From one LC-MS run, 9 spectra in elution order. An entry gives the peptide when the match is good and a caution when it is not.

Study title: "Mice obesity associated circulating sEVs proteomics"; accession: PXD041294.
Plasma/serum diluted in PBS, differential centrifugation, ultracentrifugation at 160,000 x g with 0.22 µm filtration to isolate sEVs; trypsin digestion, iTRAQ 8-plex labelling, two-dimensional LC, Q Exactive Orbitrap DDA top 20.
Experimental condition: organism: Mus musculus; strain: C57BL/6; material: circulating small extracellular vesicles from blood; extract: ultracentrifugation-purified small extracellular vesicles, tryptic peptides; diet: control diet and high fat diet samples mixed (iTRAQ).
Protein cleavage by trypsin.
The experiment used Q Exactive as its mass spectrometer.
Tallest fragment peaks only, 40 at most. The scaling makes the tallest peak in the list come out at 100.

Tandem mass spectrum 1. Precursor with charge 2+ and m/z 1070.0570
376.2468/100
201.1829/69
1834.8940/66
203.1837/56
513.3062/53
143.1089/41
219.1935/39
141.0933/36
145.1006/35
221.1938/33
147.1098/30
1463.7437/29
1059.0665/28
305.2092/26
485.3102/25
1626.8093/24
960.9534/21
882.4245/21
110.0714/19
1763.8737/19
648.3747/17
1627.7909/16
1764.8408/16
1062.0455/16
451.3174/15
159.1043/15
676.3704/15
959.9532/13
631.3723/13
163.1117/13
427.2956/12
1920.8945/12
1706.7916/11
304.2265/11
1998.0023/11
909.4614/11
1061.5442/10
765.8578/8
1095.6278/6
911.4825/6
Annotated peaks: imm H (110.0714) | cleaved tag (305.2092) | b1 (376.2468) | y1 (451.3174) | a2 (485.3102) | b2 (513.3062) | a3 (648.3747) | b3 (676.3704) | b11 2+ (765.8578) | y13 2+ (882.4245) | precursor-NH3 2+ (1061.5442) | precursor-NH3 2+ isotope (1062.0455) | y11 (1463.7437) | y12 (1626.8093) | y13 (1763.8737)
Sequence: (+304.21)-AHYGGFTVQNEASK(+304.21), carrying a sodium ion in place of a proton (+21.982 Da) at an undetermined site - 0.40

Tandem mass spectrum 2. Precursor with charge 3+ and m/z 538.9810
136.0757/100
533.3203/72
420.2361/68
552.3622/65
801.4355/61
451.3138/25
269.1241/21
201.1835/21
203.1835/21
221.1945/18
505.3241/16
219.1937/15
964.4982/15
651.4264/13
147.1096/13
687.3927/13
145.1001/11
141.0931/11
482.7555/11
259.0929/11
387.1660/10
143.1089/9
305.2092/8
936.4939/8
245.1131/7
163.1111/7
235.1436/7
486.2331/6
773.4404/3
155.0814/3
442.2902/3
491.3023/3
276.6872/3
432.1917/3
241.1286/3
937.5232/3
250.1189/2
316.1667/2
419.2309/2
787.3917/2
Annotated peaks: imm Y (136.0757) | int. PG (155.0814) | int. PGN (269.1241) | y2 2+ (276.6872) | cleaved tag (305.2092) | b1 (420.2361) | y1 (451.3138) | a2 (505.3241) | b2 (533.3203) | y2 (552.3622) | y3 (651.4264) | b4 (687.3927) | a5 (773.4404) | b5 (801.4355) | b6 (964.4982)
Sequence: (+304.21)-DLPGNYVTK(+304.21) - 0.99
Termini: one end was not made by the enzyme

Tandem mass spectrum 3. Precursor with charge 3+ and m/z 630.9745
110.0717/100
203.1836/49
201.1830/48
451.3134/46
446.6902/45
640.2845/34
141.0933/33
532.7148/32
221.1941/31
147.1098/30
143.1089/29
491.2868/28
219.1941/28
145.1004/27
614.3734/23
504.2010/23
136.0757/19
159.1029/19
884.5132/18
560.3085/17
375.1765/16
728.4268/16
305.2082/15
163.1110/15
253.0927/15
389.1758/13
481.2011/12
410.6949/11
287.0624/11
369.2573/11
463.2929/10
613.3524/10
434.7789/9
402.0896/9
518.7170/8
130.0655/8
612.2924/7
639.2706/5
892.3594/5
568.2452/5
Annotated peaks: imm H (110.0717) | imm Y (136.0757) | int. HD (253.0927) | int. C[+45.9877]H (287.0624) | cleaved tag (305.2082) | b3 2+ (389.1758) | int. C[+45.9877]HD (402.0896) | b4 2+ (446.6902) | y1 (451.3134) | a1 (463.2929) | b1 (491.2868) | b5 2+ (504.2010) | b6 2+ (532.7148) | a2 (612.2924) | y2 (614.3734) | b8 2+ (639.2706) | b2 (640.2845) | y3 (728.4268) | y5 (884.5132) | b4 (892.3594)
Sequence: [+304.2054]-WC[+45.9877]HDN[+0.9840]GVNYK[+304.2054] - 0.90

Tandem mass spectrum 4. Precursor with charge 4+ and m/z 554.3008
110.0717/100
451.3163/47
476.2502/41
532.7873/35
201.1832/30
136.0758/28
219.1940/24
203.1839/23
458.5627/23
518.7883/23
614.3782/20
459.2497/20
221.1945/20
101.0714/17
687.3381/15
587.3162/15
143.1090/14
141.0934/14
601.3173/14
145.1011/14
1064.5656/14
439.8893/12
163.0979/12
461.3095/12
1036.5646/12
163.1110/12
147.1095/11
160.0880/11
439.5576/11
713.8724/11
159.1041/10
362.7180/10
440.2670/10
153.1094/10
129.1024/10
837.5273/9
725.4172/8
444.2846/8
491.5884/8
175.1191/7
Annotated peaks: imm Q (101.0714) | imm H (110.0717) | imm Y (136.0758) | b8 3+ (439.5576) | b8 3+ isotope (439.8893) | y1 (451.3163) | b9 3+ (458.5627) | b5 2+ (459.2497) | b1 (461.3095) | b10 3+ (491.5884) | b6 2+ (532.7873) | b7 2+ (601.3173) | y2 (614.3782) | b9 2+ (687.3381) | y3-NH3 (725.4172) | a6 (1036.5646) | b6 (1064.5656)
Sequence: [+304.2054]-RPPLC[+45.9877]FHN[+0.9840]GVQYK[+304.2054] - 0.85

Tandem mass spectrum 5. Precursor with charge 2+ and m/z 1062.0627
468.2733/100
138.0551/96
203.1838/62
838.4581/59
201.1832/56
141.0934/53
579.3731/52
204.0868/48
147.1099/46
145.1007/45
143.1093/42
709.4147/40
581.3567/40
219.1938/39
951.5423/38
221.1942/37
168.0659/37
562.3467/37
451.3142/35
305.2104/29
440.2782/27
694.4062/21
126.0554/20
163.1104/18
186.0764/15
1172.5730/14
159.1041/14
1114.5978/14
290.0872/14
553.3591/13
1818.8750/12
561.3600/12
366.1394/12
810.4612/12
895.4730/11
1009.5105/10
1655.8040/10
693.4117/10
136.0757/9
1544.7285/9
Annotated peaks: imm Y (136.0757) | cleaved tag (305.2104) | a1 (440.2782) | y1 (451.3142) | b1 (468.2733) | a2 (553.3591) | y2-H2O (561.3600) | y2-NH3 (562.3467) | y2 (579.3731) | b2 (581.3567) | y3 (694.4062) | b3 (709.4147) | a4 (810.4612) | b4 (838.4581) | y5 (895.4730) | b5 (951.5423) | y6 (1009.5105) | b6 (1114.5978) | y7 (1172.5730) | b10 (1544.7285)
Sequence: (+304.21)-YLQEIYNSNN(+0.98)QK(+304.21) - 0.98

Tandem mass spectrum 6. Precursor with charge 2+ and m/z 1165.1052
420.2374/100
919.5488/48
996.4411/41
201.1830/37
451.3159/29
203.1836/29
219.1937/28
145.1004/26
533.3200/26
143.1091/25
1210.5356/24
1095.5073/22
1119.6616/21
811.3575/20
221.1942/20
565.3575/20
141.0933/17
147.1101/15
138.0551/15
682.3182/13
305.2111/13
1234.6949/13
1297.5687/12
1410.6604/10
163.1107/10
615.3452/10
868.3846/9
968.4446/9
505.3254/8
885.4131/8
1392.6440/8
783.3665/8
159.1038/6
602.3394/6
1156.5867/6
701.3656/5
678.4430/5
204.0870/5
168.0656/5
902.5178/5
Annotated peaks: cleaved tag (305.2111) | b1 (420.2374) | y1 (451.3159) | a2 (505.3254) | b2 (533.3200) | y2 (565.3575) | y3 (678.4430) | b3 (682.3182) | a4 (783.3665) | b4 (811.3575) | b5 (868.3846) | y6-NH3 (902.5178) | y6 (919.5488) | a6 (968.4446) | b6 (996.4411) | b7 (1095.5073) | y8 (1119.6616) | precursor-NH3 2+ (1156.5867) | b8 (1210.5356) | y9 (1234.6949) | b9 (1297.5687) | b10-H2O (1392.6440) | b10 (1410.6604)
Sequence: [+304.2054]-DIC[+45.9877]EGQVN[+0.9840]SLPGSINK[+304.2054] - 0.90

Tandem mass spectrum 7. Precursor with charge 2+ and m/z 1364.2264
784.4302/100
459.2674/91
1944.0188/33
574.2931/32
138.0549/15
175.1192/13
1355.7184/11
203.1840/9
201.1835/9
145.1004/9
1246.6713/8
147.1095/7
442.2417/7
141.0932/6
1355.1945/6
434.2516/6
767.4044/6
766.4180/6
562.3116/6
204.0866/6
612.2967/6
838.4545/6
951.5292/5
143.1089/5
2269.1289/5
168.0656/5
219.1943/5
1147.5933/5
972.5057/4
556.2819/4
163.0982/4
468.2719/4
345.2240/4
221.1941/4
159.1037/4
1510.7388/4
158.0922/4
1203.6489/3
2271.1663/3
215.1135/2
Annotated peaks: y1-NH3 (158.0922) | y1 (175.1192) | y2-NH3 (215.1135) | y3 (345.2240) | b1 (434.2516) | y4-NH3 (442.2417) | y4 (459.2674) | b3 (562.3116) | y5 (574.2931) | y7-NH3 (767.4044) | y7 (784.4302) | b6-NH3 (951.5292) | b14 2+ (972.5057) | y20 2+ (1147.5933) | precursor-NH3 2+ (1355.7184) | b14 (1944.0188)
Sequence: (+304.21)-EGAIHREELVYNLDPLN(+0.98)NLGR - 0.90

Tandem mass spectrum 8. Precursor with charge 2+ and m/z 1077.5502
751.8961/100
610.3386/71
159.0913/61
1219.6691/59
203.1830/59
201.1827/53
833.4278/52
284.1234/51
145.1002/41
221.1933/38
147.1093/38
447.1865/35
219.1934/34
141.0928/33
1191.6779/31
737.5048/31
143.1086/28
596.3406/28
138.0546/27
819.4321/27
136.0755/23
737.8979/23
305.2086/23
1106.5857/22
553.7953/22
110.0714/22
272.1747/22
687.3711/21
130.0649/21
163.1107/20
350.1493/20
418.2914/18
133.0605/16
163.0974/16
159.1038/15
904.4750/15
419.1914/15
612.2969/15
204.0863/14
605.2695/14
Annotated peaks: y1 (133.0605) | imm Y (136.0755) | imm W (159.0913) | int. PGE (284.1234) | cleaved tag (305.2086) | int. PGEY (447.1865) | b7 2+ (687.3711) | b1 (737.5048) | b8 2+ (751.8961) | b9 2+ (833.4278) | b4 (1106.5857) | a5 (1191.6779) | b5 (1219.6691)
Sequence: [+304.2054]-K[+304.2054]YC[+45.9877]GLPGEYWLGN - 0.85

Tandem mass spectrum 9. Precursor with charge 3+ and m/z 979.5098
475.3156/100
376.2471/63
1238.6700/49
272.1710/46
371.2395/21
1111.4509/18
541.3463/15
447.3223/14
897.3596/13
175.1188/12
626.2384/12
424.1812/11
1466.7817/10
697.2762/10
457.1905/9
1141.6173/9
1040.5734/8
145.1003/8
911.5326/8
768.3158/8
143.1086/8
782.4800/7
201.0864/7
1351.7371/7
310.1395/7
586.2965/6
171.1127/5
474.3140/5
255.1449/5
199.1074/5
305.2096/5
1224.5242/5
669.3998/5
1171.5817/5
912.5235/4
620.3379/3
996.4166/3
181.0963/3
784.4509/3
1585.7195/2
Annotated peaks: int. GL (171.1127) | y1 (175.1188) | int. PT-H2O (181.0963) | int. PT (199.1074) | int. AE (201.0864) | y2-NH3 (255.1449) | y2 (272.1710) | cleaved tag (305.2096) | int. PPN(+0.98) (310.1395) | y3 (371.2395) | b1 (376.2471) | a2 (447.3223) | int. PTEE (457.1905) | b2 (475.3156) | y5 (541.3463) | int. PPN(+0.98)N(+0.98)SN (626.2384) | y6 (669.3998) | y7 (782.4800) | b5 (784.4509) | y8 (911.5326) | y9 (1040.5734) | y10 (1141.6173) | b9 (1171.5817) | y11 (1238.6700) | y12 (1351.7371) | y13 (1466.7817)
Sequence: (+304.21)-AVPPN(+0.98)N(+0.98)SNAAEVDLPTEELQGLVPR - 0.45; alternatively (+304.21)-AVPPN(+0.98)NSN(+0.98)AAEVDLPTEELQGLVPR - 0.45
These differ only in where the modification sits.